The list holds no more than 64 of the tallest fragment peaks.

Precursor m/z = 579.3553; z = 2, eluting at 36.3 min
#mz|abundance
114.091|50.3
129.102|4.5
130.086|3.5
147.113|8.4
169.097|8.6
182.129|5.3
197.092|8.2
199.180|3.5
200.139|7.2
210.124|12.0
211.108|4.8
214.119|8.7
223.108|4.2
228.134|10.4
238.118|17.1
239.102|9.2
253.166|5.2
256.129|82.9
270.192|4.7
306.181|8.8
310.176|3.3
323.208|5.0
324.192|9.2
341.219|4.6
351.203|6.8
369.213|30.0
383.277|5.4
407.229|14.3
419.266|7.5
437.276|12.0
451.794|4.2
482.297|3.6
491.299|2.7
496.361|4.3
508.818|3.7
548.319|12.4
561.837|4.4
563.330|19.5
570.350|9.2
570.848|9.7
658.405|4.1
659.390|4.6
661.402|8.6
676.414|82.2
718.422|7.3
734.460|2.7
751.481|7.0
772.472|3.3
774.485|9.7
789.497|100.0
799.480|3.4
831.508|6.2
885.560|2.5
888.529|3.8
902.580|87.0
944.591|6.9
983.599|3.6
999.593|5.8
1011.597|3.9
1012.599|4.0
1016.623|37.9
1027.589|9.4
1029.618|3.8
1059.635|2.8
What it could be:
1. [+42.0106]-VNLILRPYK: 55%
Precursor neutral mass: 1156.696 Da
Fragment annotation:
789.497,y6
902.580,y7
256.129,b2
676.414,y5
114.091,a1
1016.623,y8
369.213,b3
563.330,y4
238.118,b2-H2O
407.229,y3
228.134,a2
570.848,precursor-NH3²⁺
239.102,b2-NH3
570.350,precursor-H2O²⁺
147.113,y1
751.481,b6
351.203,b3-H2O
831.508,b7-NH3
999.593,y8-NH3
383.277,int ILR
270.192,int LR
659.390,y5-NH3
341.219,a3
129.102,y1-H2O
496.361,int LILR
451.794,y7²⁺
1012.599,b8 iso1
1011.597,b8
508.818,y8²⁺
482.297,b4
983.599,a8
130.086,y1-NH3
310.176,y2
772.472,y6-NH3
734.460,b6-NH3
885.560,y7-NH3

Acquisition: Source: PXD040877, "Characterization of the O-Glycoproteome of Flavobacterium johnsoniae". This sample is of Flavobacterium johnsoniae UW101 origin. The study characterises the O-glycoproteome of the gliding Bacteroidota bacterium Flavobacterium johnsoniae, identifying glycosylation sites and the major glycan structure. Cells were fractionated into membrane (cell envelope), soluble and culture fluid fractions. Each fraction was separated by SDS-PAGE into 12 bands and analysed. The sample: strain: UW101; extract: SDS-PAGE gel bands, trypsin digest. Protease for the digest: trypsin. The mass spectrometer used for acquisition was Orbitrap Fusion Lumos.